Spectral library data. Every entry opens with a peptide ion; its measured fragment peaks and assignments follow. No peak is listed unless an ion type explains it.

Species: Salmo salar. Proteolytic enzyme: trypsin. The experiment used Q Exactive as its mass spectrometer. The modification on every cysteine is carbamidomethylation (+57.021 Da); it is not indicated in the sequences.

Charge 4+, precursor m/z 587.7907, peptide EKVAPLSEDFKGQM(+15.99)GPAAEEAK
218.150	733	y2
240.133	583	b2-18
258.144	366	b2
329.181	480	y3-18
332.108	468	SED internal
347.192	341	y3
358.186	350	y7^2+
410.240	993	b4-18
428.251	533	b4
476.235	389	y4
507.285	510	b5-18
524.249	386	y10^2+
547.268	663	y5
618.306	697	y6
690.334	380	y13^2+
715.358	999	y7
772.383	965	y8
855.417	418	y9-64
1040.503	658	y11-64
1104.504	614	y11
Confidence: 0.99